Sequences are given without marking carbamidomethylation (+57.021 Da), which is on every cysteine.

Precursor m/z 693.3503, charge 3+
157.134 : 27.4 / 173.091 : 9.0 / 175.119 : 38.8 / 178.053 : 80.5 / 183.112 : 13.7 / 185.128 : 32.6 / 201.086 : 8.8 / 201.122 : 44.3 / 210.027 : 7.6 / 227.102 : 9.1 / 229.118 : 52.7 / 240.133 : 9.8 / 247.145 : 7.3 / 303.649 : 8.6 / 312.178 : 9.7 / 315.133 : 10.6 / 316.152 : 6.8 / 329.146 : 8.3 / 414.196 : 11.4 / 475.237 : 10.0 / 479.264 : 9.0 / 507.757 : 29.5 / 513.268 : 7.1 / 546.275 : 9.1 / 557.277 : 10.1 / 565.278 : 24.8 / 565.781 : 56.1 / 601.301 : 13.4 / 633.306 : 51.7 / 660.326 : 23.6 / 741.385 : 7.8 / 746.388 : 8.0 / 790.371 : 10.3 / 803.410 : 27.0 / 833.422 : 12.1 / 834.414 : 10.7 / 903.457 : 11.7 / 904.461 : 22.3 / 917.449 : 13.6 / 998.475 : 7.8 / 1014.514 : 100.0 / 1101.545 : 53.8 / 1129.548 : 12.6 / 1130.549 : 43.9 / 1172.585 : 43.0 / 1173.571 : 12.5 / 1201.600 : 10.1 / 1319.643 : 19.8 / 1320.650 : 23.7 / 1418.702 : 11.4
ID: LDSSGTVVFASPNGLSAYHR (prob. 99%)
Mods: none
Formula: C91H140N26O30
Mass error: +3.0 ppm
Explained intensity: 54%
Bond coverage: 15 of 19
From protein: histidine kinase (RAM_40970, A0A9R0UD87)
Measured neutral mass: 2077.029 Da
Order taken from the database: L1-D2, S4-V7
Assigned peaks: 175.12 (y1); 201.12 (a2); 229.12 (b2); 247.15 (VF internal); 312.18 (y2); 316.15 (b3); 475.24 (y3); 507.76 (y9++); 546.28 (y4); 633.31 (y5); 660.33 (b7); 741.39 (b8-H2O); 746.39 (y6); 803.41 (y7); 917.45 (y8); 1014.51 (y9); 1101.55 (y10); 1172.59 (y11); 1319.64 (y12); 1320.65 (y12 isotope); 1418.70 (y13)

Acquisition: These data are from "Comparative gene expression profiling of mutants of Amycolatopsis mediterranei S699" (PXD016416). The sample analysed here came from Amycolatopsis mediterranei S699. Experimental condition: material: cells. The peptides come from proteins digested with trypsin. Acquired on Q Exactive.